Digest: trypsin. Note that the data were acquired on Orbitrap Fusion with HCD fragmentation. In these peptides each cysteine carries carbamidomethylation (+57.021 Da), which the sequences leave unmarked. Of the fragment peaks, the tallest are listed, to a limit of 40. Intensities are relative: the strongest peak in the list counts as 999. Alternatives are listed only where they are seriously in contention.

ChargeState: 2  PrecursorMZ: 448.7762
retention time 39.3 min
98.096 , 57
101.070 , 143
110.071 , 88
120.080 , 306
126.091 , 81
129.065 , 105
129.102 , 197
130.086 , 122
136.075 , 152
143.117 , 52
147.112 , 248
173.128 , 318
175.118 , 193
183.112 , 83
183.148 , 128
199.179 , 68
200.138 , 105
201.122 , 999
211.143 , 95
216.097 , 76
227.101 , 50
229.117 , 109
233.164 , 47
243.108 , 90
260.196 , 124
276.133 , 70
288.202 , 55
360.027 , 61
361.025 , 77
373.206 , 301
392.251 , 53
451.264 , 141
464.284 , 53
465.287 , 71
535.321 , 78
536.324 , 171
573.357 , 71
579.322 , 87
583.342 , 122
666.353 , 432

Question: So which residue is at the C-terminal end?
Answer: Lysine (K).

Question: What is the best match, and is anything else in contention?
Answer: LSIPIEPK - 90%

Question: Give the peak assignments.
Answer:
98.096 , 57 unassigned
101.070 , 143 unassigned
110.071 , 88 unassigned
120.080 , 306 unassigned
126.091 , 81 unassigned
129.065 , 105 unassigned
129.102 , 197 y1-18
130.086 , 122 y1-17
136.075 , 152 unassigned
143.117 , 52 unassigned
147.112 , 248 y1
173.128 , 318 a2
175.118 , 193 unassigned
183.112 , 83 b2-18
183.148 , 128 unassigned
199.179 , 68 unassigned
200.138 , 105 unassigned
201.122 , 999 b2
211.143 , 95 unassigned
216.097 , 76 unassigned
227.101 , 50 unassigned
229.117 , 109 unassigned
233.164 , 47 unassigned
243.108 , 90 unassigned
260.196 , 124 unassigned
276.133 , 70 unassigned
288.202 , 55 unassigned
360.027 , 61 unassigned
361.025 , 77 unassigned
373.206 , 301 y3
392.251 , 53 unassigned
451.264 , 141 unassigned
464.284 , 53 unassigned
465.287 , 71 unassigned
535.321 , 78 unassigned
536.324 , 171 unassigned
573.357 , 71 unassigned
579.322 , 87 unassigned
583.342 , 122 y5
666.353 , 432 unassigned

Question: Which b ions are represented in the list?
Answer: b2.

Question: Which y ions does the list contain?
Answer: y1, y3 and y5.

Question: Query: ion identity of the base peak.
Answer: The peak at m/z 201.122 is assigned to b2, which represents the first 2 residues (LS), charge 1+.

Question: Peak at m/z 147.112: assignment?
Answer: Ion y1 is the peak at m/z 147.112: the last residue (K), charge 1+.